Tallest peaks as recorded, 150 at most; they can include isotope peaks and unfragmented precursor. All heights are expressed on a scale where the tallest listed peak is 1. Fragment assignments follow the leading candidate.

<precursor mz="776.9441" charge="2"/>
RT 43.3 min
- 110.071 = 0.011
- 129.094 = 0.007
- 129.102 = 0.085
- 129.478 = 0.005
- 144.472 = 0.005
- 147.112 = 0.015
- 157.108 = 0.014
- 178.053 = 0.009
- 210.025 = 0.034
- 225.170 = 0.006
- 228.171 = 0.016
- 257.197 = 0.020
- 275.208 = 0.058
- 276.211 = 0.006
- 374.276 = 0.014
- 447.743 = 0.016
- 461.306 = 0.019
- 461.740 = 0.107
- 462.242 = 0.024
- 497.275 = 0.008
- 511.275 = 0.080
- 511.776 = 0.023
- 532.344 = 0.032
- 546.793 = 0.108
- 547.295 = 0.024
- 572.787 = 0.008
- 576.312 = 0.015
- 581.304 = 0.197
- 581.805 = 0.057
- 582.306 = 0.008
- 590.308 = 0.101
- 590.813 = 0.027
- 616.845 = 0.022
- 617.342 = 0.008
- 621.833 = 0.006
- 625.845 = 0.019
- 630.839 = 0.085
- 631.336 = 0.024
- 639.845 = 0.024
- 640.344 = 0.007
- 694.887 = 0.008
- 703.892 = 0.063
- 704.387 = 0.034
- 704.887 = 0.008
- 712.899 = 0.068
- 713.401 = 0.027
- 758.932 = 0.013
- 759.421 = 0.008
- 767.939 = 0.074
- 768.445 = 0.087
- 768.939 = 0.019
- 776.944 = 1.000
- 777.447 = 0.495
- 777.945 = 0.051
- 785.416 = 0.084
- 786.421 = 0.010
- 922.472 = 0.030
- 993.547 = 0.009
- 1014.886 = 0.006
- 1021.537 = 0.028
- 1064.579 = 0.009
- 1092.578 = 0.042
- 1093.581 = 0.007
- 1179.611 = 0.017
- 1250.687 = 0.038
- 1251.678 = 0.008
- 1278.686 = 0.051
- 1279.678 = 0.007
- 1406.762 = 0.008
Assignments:
| m/z | ion |
|---|---|
| 147.112 | y1+ +K |
| 275.208 | y2+ +K |
| 374.276 | y3+ +V |
| 461.306 | y4+ +S |
| 532.344 | y5+ +A |
| 785.416 | b7+ |
| 922.472 | b8+ +H |
| 461.740 | b8++ |
| 1021.537 | b9+ +V |
| 511.275 | b9++ |
| 1092.578 | b10+ +A |
| 546.793 | b10++ |
| 1179.611 | b11+ +S |
| 590.308 | b11++ |
| 1278.686 | b12+ +V |
| 639.845 | b12++ |
| 1406.762 | b13+ +K |
| 703.892 | b13++ |
| 129.102 | y1-H2O+ |
| 257.197 | y2-H2O+ |
| 581.304 | b11-H2O++ |
| 630.839 | b12-H2O++ |
| 694.887 | b13-H2O++ |
| 993.547 | a9+ |
| 1064.579 | a10+ |
| 1250.687 | a12+ |
| 767.939 | prec-H2O++ |
| 776.944 | prec++ |
| 228.171 | int VK |
| 110.071 | imm H |
| 276.211 | y2+ 13C |
| 462.242 | b8++ 13C |
| 511.776 | b9++ 13C |
| 547.295 | b10++ 13C |
| 581.805 | b11-H2O++ 13C |
| 582.306 | b11-H2O++ 13C2 |
| 590.813 | b11++ 13C |
| 631.336 | b12-H2O++ 13C |
| 640.344 | b12++ 13C |
| 704.387 | b13++ 13C |
| 704.887 | b13++ 13C2 |
| 768.445 | prec-H2O++ 13C |
| 768.939 | prec-H2O++ 13C2 |
| 777.447 | prec++ 13C |
| 777.945 | prec++ 13C2 |
| 786.421 | b7+ 13C |
| 1093.581 | b10+ 13C |
| 1279.678 | b12+ 13C |
Matches: {"RLAISEDHVASVKK": "99%"}
Modified residues: none; Formula: C67H117N21O21; Calculated mass: 1551.8733 Da; Bond coverage: 7 of 13; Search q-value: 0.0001; Protein match: Echinoderm microtubule-associated protein-like 4 (Eml4, Q3UMY5); Location: 51-64; Species: Mus musculus; Neutral mass: 1551.874 Da

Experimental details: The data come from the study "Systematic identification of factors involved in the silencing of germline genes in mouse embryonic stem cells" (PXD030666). The sample comes from Mus musculus. Sample details: material: embryonic stem cells; genotype: Usp7 knockout; treatment: anti-USP7 immunoprecipitation; extract: USP7 immunoprecipitate. The digest was prepared with trypsin. MS/MS acquired on Q Exactive Plus.